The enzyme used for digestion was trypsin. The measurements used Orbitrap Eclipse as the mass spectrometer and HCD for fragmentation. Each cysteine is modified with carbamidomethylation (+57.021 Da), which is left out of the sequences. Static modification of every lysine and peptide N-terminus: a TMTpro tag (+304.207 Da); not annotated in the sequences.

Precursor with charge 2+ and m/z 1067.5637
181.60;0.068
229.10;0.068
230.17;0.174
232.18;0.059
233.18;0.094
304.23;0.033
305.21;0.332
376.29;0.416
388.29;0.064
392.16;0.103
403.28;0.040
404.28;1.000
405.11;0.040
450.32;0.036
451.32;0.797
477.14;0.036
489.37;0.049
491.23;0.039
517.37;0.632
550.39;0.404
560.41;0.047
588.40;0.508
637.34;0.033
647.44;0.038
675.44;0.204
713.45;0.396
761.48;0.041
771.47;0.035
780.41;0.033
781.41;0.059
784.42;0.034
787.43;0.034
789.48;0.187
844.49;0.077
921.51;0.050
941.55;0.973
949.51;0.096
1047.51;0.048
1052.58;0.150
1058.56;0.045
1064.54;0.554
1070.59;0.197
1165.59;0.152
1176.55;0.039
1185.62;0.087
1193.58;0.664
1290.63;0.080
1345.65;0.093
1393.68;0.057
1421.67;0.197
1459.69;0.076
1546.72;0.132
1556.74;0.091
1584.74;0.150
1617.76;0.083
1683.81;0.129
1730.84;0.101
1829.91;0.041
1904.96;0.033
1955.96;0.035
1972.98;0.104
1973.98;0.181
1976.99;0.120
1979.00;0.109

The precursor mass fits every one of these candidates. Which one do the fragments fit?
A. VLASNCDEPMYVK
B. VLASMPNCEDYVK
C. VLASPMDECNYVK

Answer: A (VLASNCDEPMYVK).

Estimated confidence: 0.99
Annotation:
451.32 y1
550.39 y2
713.45 y3
844.49 y4
941.55 y5
1070.59 y6
1185.62 y7
1345.65 y8
1459.69 y9
1546.72 y10
1617.76 y11
1730.84 y12
404.28 b1
517.37 b2
588.40 b3
675.44 b4
789.48 b5
949.51 b6
1064.54 b7
1193.58 b8
1290.63 b9
1421.67 b10
1584.74 b11
1683.81 b12
1052.58 y6-18
771.47 b5-18
1047.51 b7-17
1176.55 b8-17
376.29 a1
489.37 a2
560.41 a3
647.44 a4
761.48 a5
921.51 a6
1165.59 a8
1393.68 a10
1556.74 a11
1058.56 precursor-18^2
229.10 internal PM
392.16 internal PMY
405.11 internal CDE
477.14 internal SNCD
491.23 internal PMYV
305.21 tag ion